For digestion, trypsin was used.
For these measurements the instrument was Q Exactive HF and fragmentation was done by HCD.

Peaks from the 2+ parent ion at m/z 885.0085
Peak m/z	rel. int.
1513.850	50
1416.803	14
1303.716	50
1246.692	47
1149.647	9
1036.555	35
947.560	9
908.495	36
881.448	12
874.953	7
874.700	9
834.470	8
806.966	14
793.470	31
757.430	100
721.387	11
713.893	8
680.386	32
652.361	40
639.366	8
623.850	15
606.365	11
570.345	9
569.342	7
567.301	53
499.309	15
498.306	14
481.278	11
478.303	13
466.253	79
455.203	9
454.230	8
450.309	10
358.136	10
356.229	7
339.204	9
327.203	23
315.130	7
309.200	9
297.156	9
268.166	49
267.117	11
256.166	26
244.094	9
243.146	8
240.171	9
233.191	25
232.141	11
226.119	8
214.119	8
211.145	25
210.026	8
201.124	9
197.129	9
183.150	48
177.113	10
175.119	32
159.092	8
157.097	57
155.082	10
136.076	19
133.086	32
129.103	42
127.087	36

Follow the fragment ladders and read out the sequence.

Taking the precursor at m/z 885.0085 with its charge of 2+, we get a neutral mass of 1768.002 Da.

y-ion series, C-terminus onward, starting at 19.018 (water plus a proton):
y1 175.119: +156.101 = R
y2 232.141: +57.022 = G
y4 466.253: +234.112 = tentatively A + Y, or F + S, or H + P, order unknown
y5 567.301: +101.048 = T
y6 680.386: +113.085 = L/I
y7 793.470: +113.084 = L/I
y8 908.495: +115.025 = D
y9 1036.555: +128.060 = Q
y10 1149.647: +113.092 = L/I
y11 1246.692: +97.045 = P
y12 1303.716: +57.024 = G
y13 1416.803: +113.087 = L/I
y14 1513.850: +97.047 = P
Gap between the last y ion and the whole peptide (MH+): 255.16 = tentatively R + V, order unknown

Take a proton (1.007) as the start and read the b series from the N-terminus:
b ion 157.097: +156.090 = tentatively R, or G + V, order unknown
b ion 256.166: +99.069 = V

Result: [156.090 Da]VPLGPLQDLLT[234.112 Da]GR, incomplete where a mass is shown. Leu and Ile weigh the same, so both are written L.

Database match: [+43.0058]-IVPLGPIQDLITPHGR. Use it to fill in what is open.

[+43.0058]-I accounts for the 156.090 gap (calc. 156.090).
PH accounts for the 234.112 gap (calc. 234.112).
The whole peptide comes to 1768.000 Da, against 1768.002 measured.

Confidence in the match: strong, 85%
Peaks accounted for: 175.119: y1, 232.141: y2, 466.253: y4, 567.301: y5, 680.386: y6, 793.470: y7, 908.495: y8, 1036.555: y9, 1149.647: y10, 1246.692: y11, 623.850: y11²⁺, 1303.716: y12, 652.361: y12²⁺, 1416.803: y13, 1513.850: y14, 757.430: y14²⁺, 806.966: y15²⁺, 157.097: b1, 256.166: b2, 129.103: a1, 127.087: int GP-CO, 155.082: int GP, 183.150: int PL-CO, 197.129: int VP, 211.145: int PL, 244.094: int QD, 268.166: int PLG, 339.204: int PIQ, 454.230: int PIQD, 478.303: int PLGPI, 606.365: int PLGPIQ